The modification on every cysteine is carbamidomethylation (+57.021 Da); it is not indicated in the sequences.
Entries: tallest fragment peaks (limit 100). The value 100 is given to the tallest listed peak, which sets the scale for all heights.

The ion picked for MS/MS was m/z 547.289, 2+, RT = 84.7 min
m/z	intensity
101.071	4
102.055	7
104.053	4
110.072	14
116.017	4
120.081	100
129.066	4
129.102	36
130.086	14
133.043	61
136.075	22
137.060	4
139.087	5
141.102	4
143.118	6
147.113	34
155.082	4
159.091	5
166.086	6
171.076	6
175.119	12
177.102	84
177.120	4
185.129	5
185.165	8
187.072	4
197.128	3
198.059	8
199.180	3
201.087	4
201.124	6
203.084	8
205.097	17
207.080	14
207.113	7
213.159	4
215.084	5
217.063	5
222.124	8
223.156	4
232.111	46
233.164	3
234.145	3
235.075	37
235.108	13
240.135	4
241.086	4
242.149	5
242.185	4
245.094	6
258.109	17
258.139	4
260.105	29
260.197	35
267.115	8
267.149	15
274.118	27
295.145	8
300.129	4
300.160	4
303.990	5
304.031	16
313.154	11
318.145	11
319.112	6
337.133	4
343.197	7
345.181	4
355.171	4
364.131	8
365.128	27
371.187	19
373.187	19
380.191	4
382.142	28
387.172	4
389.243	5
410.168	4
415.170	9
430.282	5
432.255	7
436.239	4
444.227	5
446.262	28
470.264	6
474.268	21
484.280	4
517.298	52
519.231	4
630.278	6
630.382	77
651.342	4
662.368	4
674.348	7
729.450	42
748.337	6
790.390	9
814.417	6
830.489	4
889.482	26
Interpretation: GFCVIAGELK
Assignment confidence: 0.99
Close rivals: none
Theoretical neutral mass: 1092.5638 Da | Share of listed intensity explained: 58% | Bonds covered: 8 of 9 | From protein: S-adenosylmethionine synthase (metK, A0AAI8QG96) | Neutral mass: 1092.563 Da | Peptide ends: one end was not made by the enzyme
What each peak is: int. AG-CO 101.071; E immonium 102.055; F immonium 120.081; int. AG 129.066; y1-H2O 129.102; y1-NH3 130.086; C(cam) immonium 133.043; y1 147.113; a2 177.102; int. IA 185.129; int. VI-CO 185.165; int. GE 187.072; b2 205.097; int. VI 213.159; int. CV-CO 232.111; int. IAG 242.149; y2-H2O 242.185; int. AGE 258.109; int. CV 260.105; y2 260.197; a3 337.133; b3 365.128; y3 389.243; y8-H2O++ 436.239; int. CVIA 444.227; y4 446.262; y5 517.298; y6 630.382; y7 729.450; y8 889.482

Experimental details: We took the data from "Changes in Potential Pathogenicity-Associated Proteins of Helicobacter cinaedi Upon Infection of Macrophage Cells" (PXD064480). Sample organism: Helicobacter cinaedi CCUG 18818 = ATCC BAA-847. Conditions of this sample: strain: ATCC BAA-847. The proteins were cleaved with trypsin. Mass spectrometer: Q Exactive HF.